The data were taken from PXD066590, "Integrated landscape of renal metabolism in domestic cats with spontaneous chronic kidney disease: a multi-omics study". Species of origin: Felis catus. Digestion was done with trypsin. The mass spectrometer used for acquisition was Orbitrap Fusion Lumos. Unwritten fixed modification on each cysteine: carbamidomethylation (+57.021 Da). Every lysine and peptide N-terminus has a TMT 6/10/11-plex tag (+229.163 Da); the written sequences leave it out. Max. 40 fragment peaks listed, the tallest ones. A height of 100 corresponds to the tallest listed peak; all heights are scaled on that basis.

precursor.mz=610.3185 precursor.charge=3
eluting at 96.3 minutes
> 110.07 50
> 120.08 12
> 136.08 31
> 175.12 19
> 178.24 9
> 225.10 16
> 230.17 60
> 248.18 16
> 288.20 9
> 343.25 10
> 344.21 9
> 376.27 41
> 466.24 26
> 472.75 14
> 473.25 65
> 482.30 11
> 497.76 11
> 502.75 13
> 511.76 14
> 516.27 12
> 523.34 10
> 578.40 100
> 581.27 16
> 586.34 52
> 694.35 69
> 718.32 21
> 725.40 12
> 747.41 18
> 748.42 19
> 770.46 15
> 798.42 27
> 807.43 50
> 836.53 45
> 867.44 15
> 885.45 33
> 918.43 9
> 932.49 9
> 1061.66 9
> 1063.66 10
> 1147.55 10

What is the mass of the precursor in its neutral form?
M = (m/z − 1.00728) × 3 = 1827.934 Da.

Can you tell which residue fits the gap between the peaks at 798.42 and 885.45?
The step is 87.03; serine (S) has residue mass 87.03 and matches it.

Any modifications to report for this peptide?
Yes, report deamidation on N5.

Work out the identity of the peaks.
y1 at 175.12, y3 at 466.24, y4 at 581.27, y5 at 694.35, y6 at 807.43, y7++ at 472.75, y8++ at 516.27, b1 at 344.21, b2 at 473.25, b3 at 586.34, b5 at 798.42, b6 at 885.45, b7++ at 511.76, b6-H2O at 867.44, b7-H2O++ at 502.75, internal-SH at 225.10, imm(H) at 110.07, imm(Y) at 136.08, whole tag at 230.17

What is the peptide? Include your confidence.
NEIPN(+0.98)SHILDQYR
Probability: 98%

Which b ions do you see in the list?
b1, b2, b3, b5, b6 and b7.